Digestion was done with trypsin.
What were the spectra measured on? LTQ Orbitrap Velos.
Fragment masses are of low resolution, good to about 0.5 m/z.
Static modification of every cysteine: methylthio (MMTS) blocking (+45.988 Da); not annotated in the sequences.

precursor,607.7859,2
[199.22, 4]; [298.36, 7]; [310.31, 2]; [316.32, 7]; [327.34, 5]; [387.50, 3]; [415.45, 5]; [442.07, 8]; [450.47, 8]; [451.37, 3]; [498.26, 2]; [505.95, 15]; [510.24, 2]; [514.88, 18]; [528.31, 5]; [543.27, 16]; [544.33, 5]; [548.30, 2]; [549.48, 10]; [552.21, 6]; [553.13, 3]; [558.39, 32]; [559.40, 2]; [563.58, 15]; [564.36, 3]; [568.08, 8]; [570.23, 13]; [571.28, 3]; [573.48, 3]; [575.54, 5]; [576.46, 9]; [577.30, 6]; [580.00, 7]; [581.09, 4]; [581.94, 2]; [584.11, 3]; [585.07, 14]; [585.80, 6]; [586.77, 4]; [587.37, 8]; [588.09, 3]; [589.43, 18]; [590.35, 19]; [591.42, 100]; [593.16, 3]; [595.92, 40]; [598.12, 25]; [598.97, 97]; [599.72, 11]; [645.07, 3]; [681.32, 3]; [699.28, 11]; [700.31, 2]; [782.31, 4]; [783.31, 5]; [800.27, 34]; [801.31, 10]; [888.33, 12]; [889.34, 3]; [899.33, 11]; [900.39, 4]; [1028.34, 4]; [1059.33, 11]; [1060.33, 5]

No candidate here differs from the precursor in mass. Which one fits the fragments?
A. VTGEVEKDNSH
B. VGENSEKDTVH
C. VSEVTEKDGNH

Candidate C. Count of matched b and y ions: 3 for A, 3 for B and 16 for C.

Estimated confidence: 99%
Assigned peaks: y4 at 442.07; y8(2+) at 450.47; b5-H2O at 498.26; y9(2+) at 514.88; y5-H2O at 552.21; y10(2+) at 558.39; y5 at 570.23; y5+i at 571.28; p-H2O(2+) at 598.97; y6 at 699.28; y6+i at 700.31; y7-H2O at 782.31; y7-NH3 at 783.31; y7 at 800.27; y7+i at 801.31; b8 at 888.33; b8+i at 889.34; y8 at 899.33; y8+i at 900.39; y9 at 1028.34; b10 at 1059.33; b10+i at 1060.33